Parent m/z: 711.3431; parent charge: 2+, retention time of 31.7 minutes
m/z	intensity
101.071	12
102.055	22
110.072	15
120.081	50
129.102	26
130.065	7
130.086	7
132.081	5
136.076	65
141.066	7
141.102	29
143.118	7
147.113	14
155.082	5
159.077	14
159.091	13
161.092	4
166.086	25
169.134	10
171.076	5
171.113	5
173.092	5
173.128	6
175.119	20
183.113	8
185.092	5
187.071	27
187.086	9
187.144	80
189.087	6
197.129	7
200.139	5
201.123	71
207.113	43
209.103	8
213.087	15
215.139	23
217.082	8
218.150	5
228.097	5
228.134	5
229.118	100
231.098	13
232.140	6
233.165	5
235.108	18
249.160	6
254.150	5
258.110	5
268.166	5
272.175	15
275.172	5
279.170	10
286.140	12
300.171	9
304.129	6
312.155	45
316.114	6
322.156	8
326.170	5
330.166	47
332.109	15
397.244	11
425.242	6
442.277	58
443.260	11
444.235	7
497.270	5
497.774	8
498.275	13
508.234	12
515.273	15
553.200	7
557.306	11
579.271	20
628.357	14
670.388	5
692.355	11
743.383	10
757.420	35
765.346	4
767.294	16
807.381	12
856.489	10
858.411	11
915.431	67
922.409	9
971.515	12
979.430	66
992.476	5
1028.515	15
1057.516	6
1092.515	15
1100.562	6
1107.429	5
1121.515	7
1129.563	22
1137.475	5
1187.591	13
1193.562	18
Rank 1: VETIGDDIAWM[+15.9949]R (prob. 99%)
PTMs: oxidation on M11; Monoisotopic mass: 1420.6657 Da; Intensity explained: 41%; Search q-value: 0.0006; Precursor neutral mass: 1420.672 Da; Order taken from the database: V1-E2
Peaks accounted for:
y1	175.119
y2	322.156
y3	508.234
y4	579.271
y5	692.355
y6	807.381
y7	922.409
y8	979.430
y9	1092.515
y10	1193.562
b2	229.118
b3	330.166
y3-CH4SO	444.235
y4-CH4SO	515.273
y5-CH4SO	628.357
y6-CH4SO	743.383
y7-CH4SO	858.411
y8-CH4SO	915.431
y9-CH4SO	1028.515
y10-CH4SO	1129.563
b3-H2O	312.155
b4-H2O	425.242
a2	201.123
internal-IGD	286.140
immonium E	102.055
immonium W	159.091

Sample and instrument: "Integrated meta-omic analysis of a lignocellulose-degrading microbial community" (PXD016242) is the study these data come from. Experimental condition: organism: SEM1b microbial consortium (Ruminiclostridium thermocellum, Coprothermobacter proteolyticus, Methanothermobacter thermautotrophicus and others); material: cells from culture; medium: spruce cellulose medium; time: 38 h. The proteins had been digested by trypsin. Mass spectrometer Q Exactive, fragmentation HCD.